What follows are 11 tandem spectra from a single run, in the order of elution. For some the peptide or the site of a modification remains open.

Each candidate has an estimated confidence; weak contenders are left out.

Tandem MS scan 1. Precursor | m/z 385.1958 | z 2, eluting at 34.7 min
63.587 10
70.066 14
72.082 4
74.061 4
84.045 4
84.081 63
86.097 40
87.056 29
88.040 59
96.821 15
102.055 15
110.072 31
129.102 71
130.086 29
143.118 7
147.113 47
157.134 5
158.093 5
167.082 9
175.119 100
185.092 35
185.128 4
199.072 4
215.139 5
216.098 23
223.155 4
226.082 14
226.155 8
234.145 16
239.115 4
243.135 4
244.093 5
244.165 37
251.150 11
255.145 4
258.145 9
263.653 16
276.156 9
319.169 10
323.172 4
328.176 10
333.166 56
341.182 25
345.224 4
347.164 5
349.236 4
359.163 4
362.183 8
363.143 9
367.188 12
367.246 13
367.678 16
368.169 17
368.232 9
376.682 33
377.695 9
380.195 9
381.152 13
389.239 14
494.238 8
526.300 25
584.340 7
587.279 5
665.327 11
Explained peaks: no ion series assigned
Candidates: unassigned

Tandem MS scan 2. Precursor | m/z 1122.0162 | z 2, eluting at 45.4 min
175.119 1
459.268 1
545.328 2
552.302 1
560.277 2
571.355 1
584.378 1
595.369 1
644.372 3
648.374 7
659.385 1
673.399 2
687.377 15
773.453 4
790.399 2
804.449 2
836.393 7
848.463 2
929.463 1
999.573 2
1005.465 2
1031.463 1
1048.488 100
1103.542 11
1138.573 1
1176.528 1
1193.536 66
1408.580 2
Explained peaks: no ion series assigned
Candidates: none found

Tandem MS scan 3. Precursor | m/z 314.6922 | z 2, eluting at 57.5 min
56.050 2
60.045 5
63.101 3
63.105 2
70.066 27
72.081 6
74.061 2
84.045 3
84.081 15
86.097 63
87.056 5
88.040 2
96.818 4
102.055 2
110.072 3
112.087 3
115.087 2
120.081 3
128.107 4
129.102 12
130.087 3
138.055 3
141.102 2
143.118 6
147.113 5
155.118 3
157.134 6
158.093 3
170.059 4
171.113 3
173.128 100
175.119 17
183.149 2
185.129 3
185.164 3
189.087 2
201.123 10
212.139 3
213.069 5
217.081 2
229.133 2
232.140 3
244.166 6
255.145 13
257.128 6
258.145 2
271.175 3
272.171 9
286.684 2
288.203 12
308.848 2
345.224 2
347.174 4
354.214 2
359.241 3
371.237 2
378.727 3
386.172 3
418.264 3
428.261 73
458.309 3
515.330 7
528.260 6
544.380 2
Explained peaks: no ion series assigned
Candidates: unidentified

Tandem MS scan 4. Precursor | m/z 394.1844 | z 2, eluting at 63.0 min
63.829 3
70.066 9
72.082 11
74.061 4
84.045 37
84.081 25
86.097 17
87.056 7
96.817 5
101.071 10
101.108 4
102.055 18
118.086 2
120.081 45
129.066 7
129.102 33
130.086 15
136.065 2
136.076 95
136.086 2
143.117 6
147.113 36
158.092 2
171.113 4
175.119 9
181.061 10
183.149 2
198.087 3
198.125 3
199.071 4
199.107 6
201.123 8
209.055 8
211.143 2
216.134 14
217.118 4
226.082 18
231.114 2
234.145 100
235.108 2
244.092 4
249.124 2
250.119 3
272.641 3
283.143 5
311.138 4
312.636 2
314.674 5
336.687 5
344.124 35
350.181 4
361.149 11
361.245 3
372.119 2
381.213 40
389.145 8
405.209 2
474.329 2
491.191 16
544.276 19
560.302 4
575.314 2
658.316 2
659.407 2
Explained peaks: no ion series assigned
Candidates: no reliable match

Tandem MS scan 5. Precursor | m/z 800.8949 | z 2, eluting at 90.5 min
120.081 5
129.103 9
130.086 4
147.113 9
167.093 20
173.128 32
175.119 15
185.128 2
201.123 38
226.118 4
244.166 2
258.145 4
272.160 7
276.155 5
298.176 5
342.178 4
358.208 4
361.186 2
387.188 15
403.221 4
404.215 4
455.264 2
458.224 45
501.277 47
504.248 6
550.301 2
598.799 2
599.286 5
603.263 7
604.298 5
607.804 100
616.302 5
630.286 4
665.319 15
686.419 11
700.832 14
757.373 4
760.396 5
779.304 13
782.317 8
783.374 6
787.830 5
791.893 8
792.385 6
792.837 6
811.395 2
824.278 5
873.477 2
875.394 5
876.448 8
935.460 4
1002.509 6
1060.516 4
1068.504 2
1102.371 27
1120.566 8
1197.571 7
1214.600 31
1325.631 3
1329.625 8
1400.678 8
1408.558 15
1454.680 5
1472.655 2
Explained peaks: no ion series assigned
Candidates: no confident match

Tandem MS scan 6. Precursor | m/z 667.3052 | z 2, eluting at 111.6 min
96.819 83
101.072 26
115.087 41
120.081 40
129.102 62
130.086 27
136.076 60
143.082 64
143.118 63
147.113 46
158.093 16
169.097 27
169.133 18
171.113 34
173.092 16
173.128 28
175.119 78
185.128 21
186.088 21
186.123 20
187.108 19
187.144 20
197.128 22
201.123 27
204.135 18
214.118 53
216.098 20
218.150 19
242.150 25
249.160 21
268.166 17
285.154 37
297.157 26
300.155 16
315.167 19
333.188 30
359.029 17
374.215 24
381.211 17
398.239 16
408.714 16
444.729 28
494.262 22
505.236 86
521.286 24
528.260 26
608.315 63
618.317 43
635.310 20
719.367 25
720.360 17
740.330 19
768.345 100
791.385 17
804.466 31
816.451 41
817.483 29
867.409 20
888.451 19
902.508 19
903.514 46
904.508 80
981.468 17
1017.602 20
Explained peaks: no ion series assigned
Candidates: unknown
Several fragments fit a peptide of similar m/z: AAAALQSQSTSNVC[Carbamidomethyl]SFAQR, 3+, precursor 666.32. Ions: b2 = 143.082, y1 = 175.119, b3 = 214.118, b4 = 285.154, y3 = 374.215, b5 = 398.239, y4 = 521.286, y5 = 608.315, y6 = 768.345, y7 = 867.409

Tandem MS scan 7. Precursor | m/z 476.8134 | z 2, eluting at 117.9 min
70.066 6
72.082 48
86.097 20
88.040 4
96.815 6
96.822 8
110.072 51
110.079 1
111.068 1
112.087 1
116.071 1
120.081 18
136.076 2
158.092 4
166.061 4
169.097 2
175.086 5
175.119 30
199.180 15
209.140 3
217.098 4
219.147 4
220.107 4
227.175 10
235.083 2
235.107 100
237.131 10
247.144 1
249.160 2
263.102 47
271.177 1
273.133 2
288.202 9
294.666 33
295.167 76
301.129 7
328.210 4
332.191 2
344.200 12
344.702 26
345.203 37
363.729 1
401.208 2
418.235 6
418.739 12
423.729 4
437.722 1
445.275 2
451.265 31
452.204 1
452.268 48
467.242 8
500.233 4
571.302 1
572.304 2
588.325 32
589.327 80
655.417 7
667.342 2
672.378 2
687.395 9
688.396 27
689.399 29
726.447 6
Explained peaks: no ion series assigned
Candidates: no peptide assigned

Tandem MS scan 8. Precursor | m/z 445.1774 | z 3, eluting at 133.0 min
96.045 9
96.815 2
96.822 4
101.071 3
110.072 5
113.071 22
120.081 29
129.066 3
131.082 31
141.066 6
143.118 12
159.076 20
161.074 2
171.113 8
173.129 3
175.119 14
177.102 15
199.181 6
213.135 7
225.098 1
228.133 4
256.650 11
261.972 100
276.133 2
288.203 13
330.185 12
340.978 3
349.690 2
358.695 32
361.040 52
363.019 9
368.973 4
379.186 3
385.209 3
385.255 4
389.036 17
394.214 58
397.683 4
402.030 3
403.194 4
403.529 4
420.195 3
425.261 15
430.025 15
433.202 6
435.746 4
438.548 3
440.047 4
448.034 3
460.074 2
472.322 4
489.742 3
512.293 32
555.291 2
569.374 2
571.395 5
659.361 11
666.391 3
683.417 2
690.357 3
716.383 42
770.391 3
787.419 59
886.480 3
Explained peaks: no ion series assigned
Candidates: unknown

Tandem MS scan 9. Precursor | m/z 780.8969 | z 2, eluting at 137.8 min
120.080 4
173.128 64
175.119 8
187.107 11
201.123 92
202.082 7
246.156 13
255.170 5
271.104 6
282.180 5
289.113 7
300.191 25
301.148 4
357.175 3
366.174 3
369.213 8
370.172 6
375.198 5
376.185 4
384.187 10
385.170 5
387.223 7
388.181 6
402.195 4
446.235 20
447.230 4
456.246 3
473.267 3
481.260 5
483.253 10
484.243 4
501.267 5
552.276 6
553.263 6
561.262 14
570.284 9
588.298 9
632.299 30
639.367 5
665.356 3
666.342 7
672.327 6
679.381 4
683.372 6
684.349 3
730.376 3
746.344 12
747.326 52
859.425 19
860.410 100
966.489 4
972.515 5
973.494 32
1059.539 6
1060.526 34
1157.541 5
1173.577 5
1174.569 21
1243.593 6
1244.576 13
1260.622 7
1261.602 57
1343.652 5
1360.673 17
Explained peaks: no ion series assigned
Candidates: no confident match

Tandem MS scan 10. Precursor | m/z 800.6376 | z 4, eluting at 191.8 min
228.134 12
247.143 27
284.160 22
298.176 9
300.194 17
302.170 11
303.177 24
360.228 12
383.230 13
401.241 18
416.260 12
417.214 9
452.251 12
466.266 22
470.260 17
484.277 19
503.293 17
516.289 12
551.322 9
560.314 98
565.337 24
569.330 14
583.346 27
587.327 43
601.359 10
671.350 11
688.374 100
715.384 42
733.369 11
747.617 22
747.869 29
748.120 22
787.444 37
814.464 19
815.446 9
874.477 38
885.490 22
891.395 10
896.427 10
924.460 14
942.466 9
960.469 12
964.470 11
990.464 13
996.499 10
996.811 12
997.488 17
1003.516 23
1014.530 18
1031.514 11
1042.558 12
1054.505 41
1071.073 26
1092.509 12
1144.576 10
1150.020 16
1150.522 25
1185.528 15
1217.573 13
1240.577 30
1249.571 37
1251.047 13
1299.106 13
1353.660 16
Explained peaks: no ion series assigned
Candidates: unidentified

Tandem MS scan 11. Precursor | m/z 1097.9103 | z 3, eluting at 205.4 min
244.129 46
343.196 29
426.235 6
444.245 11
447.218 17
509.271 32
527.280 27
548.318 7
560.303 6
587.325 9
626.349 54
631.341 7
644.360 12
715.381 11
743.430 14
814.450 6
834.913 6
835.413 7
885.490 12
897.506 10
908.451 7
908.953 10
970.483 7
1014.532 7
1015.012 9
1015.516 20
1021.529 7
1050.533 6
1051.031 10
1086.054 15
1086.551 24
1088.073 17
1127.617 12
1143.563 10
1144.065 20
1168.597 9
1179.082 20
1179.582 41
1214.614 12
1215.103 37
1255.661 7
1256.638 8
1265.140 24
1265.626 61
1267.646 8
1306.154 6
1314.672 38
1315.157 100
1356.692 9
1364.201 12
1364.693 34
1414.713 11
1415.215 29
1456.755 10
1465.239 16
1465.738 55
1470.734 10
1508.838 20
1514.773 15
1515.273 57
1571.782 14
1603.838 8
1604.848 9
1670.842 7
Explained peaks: no ion series assigned
Candidates: none found

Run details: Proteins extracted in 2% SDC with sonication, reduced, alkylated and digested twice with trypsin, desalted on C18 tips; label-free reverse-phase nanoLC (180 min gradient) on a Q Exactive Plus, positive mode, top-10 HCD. Experimental condition: organism: Synechococcus; treatment: uninfected. Protein digestion was performed with trypsin. Frag. method: HCD.